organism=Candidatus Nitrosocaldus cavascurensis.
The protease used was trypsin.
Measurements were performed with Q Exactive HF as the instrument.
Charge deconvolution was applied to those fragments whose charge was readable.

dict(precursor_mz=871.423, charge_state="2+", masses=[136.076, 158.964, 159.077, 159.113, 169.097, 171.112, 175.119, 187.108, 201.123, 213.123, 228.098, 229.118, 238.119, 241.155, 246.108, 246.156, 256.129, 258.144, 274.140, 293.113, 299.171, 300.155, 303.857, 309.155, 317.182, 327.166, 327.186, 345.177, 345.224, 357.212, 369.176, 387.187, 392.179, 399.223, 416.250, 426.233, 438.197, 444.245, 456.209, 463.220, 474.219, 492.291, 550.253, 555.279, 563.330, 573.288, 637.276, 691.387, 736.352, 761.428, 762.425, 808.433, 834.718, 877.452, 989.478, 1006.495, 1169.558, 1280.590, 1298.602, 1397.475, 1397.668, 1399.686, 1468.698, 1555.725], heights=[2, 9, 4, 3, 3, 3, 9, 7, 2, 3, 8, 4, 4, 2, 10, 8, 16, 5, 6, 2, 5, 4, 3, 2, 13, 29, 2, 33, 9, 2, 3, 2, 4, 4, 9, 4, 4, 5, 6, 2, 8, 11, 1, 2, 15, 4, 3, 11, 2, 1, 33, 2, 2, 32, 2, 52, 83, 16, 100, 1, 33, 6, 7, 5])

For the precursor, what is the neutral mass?
Take the m/z, subtract 1.00728, multiply what remains by 2, and you get 1740.831 Da.

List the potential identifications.
VSSAVEYEDAQAFVAR (99%)

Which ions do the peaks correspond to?
mz,ion
175.119,y1
246.156,y2
345.224,y3
492.291,y4
563.330,y5
691.387,y6
762.425,y7
877.452,y8
1006.495,y9
1169.558,y10
1298.602,y11
1397.668,y12
1468.698,y13
1555.725,y14
187.108,b2
274.140,b3
345.177,b4
444.245,b5
573.288,b6
736.352,b7
1280.590,y11-H2O
169.097,b2-H2O
256.129,b3-H2O
327.166,b4-H2O
426.233,b5-H2O
555.279,b6-H2O
159.113,a2
317.182,a4
416.250,a5
159.077,internal-SA
171.112,internal-AV
201.123,internal-VE-CO
228.098,internal-SSA-H2O
229.118,internal-VE
246.108,internal-SSA
258.144,internal-SAV
293.113,internal-EY
300.155,internal-AVE
387.187,internal-SAVE
392.179,internal-VEY
463.220,internal-AVEY
136.076,imm Y

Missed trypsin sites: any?
No missed sites.

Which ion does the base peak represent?
m/z 1298.602 = y11; the last 11 residues (EYEDAQAFVAR), charge 1+.